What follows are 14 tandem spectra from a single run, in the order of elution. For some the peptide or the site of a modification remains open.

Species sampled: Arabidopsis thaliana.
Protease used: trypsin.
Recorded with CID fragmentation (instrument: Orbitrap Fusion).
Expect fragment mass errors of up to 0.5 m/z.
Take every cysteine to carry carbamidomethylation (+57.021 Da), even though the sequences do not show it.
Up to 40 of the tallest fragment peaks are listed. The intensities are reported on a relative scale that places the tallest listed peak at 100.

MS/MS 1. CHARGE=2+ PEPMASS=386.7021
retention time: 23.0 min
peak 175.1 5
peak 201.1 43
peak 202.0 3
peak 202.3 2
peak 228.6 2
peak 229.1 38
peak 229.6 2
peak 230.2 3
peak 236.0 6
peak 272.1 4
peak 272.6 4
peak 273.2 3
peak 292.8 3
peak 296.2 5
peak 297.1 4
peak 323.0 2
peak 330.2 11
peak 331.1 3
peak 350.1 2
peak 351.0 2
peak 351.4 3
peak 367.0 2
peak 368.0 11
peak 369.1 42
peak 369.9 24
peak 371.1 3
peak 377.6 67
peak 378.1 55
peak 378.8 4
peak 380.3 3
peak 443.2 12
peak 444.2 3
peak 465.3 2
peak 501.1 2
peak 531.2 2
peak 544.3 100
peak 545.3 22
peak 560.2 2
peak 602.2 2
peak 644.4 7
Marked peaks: {"y1": 175.1, "y2": 272.1, "y4": 443.2, "y5": 544.3, "b2": 229.1, "b3": 330.2, "a2": 201.1, "b4-18 or y3-17": 369.1, "p-18^2+": 377.6, "y4 isotope": 444.2, "y5 isotope": 545.3}
Best candidate: DITGNPR
Confidence in the match: 45%

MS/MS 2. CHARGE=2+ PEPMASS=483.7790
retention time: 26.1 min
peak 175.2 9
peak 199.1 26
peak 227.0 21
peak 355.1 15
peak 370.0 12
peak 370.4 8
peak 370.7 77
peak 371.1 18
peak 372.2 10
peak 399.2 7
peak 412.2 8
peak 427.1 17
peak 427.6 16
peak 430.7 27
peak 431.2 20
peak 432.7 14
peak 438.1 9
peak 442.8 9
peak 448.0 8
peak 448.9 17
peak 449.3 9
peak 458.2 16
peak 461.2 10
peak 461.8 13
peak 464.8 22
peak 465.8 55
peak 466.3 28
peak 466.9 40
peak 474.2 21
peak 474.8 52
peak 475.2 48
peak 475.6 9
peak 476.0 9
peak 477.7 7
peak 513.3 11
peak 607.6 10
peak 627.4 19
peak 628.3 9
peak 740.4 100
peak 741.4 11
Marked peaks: {"y1": 175.2, "y3": 399.2, "y4": 513.3, "y5": 627.4, "y6": 740.4, "y6^2+": 370.7, "b2": 227.0, "a2": 199.1, "p-18^2+": 474.8, "y5 isotope": 628.3, "y6 isotope": 741.4}
Best candidate: LILNNSHR
Confidence in the match: 95%
Molecular formula: C41H71N15O12; Monoisotopic mass: 965.5407 Da; Mass error: +2.9 ppm; Share of listed intensity explained: 40%; Bonds covered: 5 of 7

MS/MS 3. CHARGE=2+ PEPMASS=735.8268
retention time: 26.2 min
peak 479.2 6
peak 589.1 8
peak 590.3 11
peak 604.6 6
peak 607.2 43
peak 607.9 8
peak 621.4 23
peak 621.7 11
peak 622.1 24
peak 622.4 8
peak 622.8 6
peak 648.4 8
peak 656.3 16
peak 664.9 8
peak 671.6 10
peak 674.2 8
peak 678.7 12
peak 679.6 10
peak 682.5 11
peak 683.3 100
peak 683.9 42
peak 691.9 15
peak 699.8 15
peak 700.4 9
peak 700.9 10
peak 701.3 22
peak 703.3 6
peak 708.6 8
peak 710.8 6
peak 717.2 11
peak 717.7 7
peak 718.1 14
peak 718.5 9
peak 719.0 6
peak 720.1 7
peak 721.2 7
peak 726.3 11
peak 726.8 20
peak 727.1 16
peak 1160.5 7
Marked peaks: nothing assigned
Best candidate: unidentified

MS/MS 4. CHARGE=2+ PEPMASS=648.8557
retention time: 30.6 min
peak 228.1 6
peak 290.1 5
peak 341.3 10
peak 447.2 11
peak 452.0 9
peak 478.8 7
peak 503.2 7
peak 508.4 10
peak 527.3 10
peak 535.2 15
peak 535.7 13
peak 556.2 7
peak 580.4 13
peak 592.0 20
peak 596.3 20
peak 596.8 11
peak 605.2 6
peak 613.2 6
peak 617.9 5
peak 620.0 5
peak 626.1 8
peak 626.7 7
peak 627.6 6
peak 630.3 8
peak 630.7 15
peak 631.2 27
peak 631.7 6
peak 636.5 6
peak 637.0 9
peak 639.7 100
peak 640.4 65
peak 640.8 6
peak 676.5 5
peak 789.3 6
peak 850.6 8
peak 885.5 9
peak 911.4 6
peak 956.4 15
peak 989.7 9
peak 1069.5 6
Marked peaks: {"y4": 447.2, "y6": 676.5, "y7": 789.3, "y8^2+": 452.0, "y9": 989.7, "y11^2+": 580.4, "b5": 508.4, "b8": 850.6, "y8-17": 885.5, "b3-18": 290.1, "p-18^2+": 639.7}
Best candidate: HGLSILNDSGKR
Confidence in the match: 90%
Other candidates: NLIASTAVSHQR (5%)
The evidence is split between these peptides.
Molecular formula: C54H93N19O18; Monoisotopic mass: 1295.6946 Da; Mass error: +1.7 ppm; Share of listed intensity explained: 36%; Bonds covered: 6 of 11

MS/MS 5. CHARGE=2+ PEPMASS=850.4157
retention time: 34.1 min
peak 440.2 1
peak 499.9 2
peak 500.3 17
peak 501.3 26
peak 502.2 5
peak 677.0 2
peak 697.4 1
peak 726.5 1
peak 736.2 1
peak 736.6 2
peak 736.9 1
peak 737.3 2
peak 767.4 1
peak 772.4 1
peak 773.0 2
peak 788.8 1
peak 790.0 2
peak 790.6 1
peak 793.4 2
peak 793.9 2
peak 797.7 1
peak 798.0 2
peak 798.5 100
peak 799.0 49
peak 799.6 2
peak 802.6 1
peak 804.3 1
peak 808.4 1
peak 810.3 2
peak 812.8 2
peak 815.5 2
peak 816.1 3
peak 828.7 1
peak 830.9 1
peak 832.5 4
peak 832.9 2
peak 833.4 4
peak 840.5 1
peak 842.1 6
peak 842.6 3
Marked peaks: nothing assigned
Best candidate: unknown

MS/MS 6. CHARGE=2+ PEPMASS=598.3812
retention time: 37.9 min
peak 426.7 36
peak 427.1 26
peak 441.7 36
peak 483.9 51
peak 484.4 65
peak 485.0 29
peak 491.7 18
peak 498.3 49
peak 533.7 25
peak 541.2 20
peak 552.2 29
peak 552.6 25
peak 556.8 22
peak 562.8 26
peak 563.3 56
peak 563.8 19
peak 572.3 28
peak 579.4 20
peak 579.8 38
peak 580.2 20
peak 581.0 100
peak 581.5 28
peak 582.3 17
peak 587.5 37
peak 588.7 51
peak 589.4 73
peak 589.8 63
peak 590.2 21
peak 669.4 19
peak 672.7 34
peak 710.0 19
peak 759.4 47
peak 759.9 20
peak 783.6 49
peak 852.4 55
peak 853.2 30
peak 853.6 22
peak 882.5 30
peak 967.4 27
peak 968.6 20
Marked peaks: {"y4": 484.4, "y6": 669.4, "y7": 783.6, "y8": 882.5, "y9^2+": 498.3, "p-18^2+": 589.4}
Best candidate: SLLVNGKPVIR
Confidence in the match: 85%
Molecular formula: C54H98N16O14; Monoisotopic mass: 1194.7448 Da; Mass error: +2.5 ppm; Share of listed intensity explained: 20%; Bonds covered: 5 of 10

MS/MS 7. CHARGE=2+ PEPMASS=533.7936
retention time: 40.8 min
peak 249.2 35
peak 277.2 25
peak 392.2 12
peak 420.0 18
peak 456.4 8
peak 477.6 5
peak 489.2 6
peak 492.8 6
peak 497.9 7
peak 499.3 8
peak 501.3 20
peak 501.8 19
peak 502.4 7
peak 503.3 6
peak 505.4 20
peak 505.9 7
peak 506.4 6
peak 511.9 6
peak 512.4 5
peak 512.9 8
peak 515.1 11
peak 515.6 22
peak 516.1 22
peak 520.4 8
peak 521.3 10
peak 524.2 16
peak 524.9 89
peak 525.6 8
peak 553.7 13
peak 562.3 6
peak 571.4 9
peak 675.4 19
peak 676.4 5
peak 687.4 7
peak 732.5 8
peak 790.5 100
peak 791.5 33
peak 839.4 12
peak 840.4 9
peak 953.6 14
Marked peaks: {"y5": 505.4, "y7": 675.4, "y8": 790.5, "y9": 953.6, "b2": 277.2, "b3": 392.2, "b5": 562.3, "b7-18": 732.5, "a2": 249.2, "p-18^2+": 524.9, "y7 isotope": 676.4, "y8 isotope": 791.5}
Best candidate: IYDGITSAVK
Confidence in the match: 75%

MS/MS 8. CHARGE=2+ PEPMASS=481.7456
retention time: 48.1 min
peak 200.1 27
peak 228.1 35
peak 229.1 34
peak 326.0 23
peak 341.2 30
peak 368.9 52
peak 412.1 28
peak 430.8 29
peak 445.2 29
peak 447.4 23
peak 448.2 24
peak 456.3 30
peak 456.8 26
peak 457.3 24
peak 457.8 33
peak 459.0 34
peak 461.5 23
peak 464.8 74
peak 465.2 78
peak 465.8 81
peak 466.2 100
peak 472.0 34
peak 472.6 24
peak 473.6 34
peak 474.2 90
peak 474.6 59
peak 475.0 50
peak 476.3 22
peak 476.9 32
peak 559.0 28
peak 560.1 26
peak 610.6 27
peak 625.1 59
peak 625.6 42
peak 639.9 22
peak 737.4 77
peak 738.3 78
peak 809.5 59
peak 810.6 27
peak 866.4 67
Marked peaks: nothing assigned
Best candidate: unidentified

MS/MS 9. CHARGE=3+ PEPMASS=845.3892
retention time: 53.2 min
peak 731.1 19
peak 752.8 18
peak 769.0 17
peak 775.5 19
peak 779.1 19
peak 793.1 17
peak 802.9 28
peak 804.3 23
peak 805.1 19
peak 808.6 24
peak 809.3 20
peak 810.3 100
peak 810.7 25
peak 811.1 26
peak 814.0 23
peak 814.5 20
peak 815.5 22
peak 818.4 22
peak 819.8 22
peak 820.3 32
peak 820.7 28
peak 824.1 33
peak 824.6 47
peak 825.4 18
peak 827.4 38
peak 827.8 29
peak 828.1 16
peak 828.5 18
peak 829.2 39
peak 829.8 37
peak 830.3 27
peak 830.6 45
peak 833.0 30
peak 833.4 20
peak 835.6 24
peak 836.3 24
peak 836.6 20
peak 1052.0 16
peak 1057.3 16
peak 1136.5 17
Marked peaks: nothing assigned
Best candidate: no reliable match

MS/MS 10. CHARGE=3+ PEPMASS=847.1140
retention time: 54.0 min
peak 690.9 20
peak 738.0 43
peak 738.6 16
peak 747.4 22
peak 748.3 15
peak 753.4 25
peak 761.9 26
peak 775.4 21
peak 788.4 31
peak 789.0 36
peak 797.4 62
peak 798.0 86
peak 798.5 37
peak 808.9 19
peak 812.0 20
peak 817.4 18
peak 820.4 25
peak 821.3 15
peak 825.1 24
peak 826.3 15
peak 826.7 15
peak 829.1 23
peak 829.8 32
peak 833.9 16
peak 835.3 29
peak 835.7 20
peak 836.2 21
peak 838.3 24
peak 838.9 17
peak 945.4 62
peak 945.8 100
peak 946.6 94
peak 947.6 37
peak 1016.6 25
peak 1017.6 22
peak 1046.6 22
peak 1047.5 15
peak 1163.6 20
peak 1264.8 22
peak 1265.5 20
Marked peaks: {"y10": 1046.6, "y21^2+": 1163.6, "b11": 1265.5, "b12^2+": 690.9, "b13^2+": 747.4, "b14^2+": 812.0, "y10 isotope": 1047.5}
Best candidate: TLLDIPLWEIADLEQPSGTGDKK
Confidence in the match: 50%

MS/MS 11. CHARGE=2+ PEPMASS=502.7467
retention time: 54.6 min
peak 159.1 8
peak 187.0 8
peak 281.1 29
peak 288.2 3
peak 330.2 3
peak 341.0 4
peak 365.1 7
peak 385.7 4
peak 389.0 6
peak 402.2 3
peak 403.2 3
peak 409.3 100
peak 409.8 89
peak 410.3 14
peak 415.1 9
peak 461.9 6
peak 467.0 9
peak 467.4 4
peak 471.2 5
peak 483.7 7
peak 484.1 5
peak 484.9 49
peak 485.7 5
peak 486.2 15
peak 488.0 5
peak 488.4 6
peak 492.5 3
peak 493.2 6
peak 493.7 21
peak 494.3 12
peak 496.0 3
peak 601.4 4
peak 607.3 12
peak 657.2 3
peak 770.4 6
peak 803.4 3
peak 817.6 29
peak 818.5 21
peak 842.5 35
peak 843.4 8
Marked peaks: nothing assigned
Best candidate: unidentified

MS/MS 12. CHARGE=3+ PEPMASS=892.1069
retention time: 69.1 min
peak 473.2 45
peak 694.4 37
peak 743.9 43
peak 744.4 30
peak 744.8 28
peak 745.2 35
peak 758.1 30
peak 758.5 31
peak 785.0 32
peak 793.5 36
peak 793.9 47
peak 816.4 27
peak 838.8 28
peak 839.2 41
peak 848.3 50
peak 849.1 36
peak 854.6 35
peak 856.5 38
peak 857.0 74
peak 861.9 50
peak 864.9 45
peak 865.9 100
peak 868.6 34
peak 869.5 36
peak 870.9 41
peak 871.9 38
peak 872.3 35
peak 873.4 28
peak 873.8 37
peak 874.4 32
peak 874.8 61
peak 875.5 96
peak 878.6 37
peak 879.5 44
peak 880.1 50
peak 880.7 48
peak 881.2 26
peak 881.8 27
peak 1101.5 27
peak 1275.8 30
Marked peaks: nothing assigned
Best candidate: no peptide assigned

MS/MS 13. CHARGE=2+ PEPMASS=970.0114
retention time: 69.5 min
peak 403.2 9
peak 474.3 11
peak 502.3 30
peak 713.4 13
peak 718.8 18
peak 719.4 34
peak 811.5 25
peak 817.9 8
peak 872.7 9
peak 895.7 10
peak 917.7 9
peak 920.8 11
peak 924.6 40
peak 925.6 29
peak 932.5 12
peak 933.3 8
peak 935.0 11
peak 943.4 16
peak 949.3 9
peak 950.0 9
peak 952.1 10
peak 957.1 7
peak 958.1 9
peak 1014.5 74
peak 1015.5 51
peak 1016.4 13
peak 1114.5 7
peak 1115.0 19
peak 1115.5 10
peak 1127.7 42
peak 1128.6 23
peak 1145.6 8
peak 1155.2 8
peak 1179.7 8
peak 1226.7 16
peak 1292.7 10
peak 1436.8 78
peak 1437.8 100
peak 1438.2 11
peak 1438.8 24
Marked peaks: nothing assigned
Best candidate: not identified

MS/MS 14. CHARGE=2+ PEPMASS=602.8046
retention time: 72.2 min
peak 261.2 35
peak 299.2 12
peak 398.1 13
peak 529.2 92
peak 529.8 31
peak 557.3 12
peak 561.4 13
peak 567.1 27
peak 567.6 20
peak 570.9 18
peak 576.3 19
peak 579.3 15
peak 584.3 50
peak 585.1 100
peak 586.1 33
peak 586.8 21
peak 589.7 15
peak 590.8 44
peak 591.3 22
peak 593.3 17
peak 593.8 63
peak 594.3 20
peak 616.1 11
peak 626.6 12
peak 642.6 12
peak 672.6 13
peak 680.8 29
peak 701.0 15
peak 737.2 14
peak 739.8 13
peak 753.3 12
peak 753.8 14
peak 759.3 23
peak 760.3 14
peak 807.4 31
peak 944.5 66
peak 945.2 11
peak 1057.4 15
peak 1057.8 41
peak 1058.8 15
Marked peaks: nothing assigned
Best candidate: none found